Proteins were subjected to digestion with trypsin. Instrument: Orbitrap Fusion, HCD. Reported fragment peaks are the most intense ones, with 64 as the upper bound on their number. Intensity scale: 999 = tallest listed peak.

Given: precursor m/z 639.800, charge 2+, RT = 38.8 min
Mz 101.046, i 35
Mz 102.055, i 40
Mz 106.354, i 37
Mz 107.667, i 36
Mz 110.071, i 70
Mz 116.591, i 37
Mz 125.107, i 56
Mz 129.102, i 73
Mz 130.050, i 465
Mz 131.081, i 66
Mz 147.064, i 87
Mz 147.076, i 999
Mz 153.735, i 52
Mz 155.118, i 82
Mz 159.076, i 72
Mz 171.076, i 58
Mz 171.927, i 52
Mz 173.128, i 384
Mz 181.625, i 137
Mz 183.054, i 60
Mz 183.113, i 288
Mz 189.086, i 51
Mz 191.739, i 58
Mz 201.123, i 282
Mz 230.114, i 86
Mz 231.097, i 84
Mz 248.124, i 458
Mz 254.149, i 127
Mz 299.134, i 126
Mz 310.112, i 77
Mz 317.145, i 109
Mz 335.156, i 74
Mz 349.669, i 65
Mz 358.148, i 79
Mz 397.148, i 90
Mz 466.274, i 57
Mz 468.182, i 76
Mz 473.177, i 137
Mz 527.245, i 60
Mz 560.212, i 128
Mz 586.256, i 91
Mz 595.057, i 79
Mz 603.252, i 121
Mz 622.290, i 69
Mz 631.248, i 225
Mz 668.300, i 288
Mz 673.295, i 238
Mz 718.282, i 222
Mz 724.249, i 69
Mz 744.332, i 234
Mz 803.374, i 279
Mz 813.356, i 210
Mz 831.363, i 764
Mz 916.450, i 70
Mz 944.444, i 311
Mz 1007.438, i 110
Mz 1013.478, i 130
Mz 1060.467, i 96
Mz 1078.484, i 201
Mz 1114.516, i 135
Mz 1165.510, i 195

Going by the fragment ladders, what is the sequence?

With a charge of 2+, the precursor at m/z 639.800 amounts to 1277.585 Da as a neutral molecule.

y ions in order from the C-terminus, measured from water plus a proton (19.018):
y1 147.076: +128.058 = Q
y2 248.124: +101.048 = T
y3 335.156: +87.032 = S
y ion 1007.438: +672.282 = a gap (residues unknown)
y ion 1078.484: +71.046 = A
y ion 1165.510: +87.026 = S
Between the last y ion and the whole peptide (MH+): 113.08 = L/I

Take a proton (1.007) as the start and read the b series from the N-terminus:
b2 201.123: +200.116 = a gap (could be L/I + S, or T + V, in either order)
b ion 668.300: +467.177 = a gap (residues unknown)
b ion 831.363: +163.063 = Y
b ion 944.444: +113.081 = L/I
What is left from the last b ion to MH+ less water: 316.14 = a gap (residues unknown)

Joining the ladders at b 668.300 and y 1007.438: 396.14 = a gap (residues unknown)

These singly charged ions give only part of the sequence: LSA{396.14}YLSTQ. Mass does not tell L from I, so L stands for either.

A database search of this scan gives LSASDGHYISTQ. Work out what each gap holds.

396.14 Da is SDGH, whose residues add up to 396.139.
Calculated mass 1277.589 Da; observed 1277.585 Da.

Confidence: very strong
Marked peaks:
| m/z | ion |
|---|---|
| 110.071 | imm(H) |
| 130.050 | y1-NH3 |
| 131.081 | internal-SA-CO |
| 147.076 | y1 |
| 159.076 | internal-SA |
| 171.076 | internal-ST-H2O |
| 173.128 | a2 |
| 183.113 | b2-H2O |
| 189.086 | internal-ST |
| 201.123 | b2 |
| 230.114 | y2-H2O |
| 231.097 | y2-NH3 |
| 248.124 | y2 |
| 254.149 | b3-H2O |
| 310.112 | internal-DGH |
| 317.145 | y3-H2O |
| 335.156 | y3 |
| 358.148 | internal-GHY |
| 397.148 | internal-SDGH |
| 473.177 | internal-DGHY |
| 668.300 | b7 |
| 813.356 | b8-H2O |
| 831.363 | b8 |
| 916.450 | a9 |
| 944.444 | b9 |
| 1007.438 | y9 |
| 1060.467 | y10-H2O |
| 1078.484 | y10 |
| 1114.516 | b11-H2O |
| 1165.510 | y11 |